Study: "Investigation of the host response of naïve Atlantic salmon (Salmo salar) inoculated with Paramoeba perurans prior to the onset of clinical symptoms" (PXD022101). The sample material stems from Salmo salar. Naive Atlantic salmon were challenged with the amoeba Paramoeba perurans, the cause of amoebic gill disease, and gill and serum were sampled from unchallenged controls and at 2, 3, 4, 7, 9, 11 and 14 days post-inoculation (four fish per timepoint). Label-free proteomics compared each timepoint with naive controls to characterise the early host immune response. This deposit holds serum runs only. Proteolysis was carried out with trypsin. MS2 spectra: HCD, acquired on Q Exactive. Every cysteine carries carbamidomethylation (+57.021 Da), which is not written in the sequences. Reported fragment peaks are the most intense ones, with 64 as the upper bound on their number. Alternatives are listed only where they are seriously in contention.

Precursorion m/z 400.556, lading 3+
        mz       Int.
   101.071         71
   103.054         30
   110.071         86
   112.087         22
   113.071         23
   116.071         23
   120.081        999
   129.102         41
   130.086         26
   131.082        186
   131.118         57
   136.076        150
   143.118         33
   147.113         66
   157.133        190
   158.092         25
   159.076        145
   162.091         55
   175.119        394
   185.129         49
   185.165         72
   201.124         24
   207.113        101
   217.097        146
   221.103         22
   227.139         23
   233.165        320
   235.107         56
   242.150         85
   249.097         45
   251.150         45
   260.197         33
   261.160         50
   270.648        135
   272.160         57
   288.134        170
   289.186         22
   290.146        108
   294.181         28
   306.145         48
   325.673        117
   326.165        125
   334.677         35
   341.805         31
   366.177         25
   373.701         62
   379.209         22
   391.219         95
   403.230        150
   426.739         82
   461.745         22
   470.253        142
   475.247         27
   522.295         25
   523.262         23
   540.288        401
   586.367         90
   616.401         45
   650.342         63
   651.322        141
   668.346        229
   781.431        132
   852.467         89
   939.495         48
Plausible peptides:
* IFSALQHLDR - 99%
Mods: none
Chemical formula: C54H86N16O15
Backbone bonds with an ion: 8 of 9
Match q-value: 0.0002
Observed mass: 1198.646 Da
Order not fixed by the main ion series: I1-F2
Fragment annotation: {"101.071": "Imm-Q", "110.071": "Imm-H", "112.087": "Imm-R-NH3", "120.081": "Imm-F", "131.082": "internal-SA-CO", "157.133": "internal-AL-CO", "158.092": "y(1)-NH3", "159.076": "internal-SA", "175.119": "y(1)", "185.129": "internal-AL", "207.113": "internal-FS-CO", "217.097": "internal-FS-H2O", "233.165": "a(2)", "235.107": "internal-FS", "242.150": "internal-LQ", "251.150": "internal-HL", "261.160": "b(2)", "270.648": "y(4)++", "272.160": "internal-SAL", "288.134": "internal-FSA-H2O", "290.146": "y(2)", "306.145": "internal-FSA", "325.673": "y(5)-H2O++", "326.165": "y(5)-NH3++", "334.677": "y(5)++", "366.177": "internal-HLD", "379.209": "internal-LQH", "391.219": "y(6)++", "403.230": "y(3)", "426.739": "y(7)++", "461.745": "y(8)-NH3++", "470.253": "y(8)++", "523.262": "y(4)-NH3", "540.288": "y(4)", "650.342": "y(5)-H2O", "651.322": "y(5)-NH3", "668.346": "y(5)", "781.431": "y(6)", "852.467": "y(7)", "939.495": "y(8)"}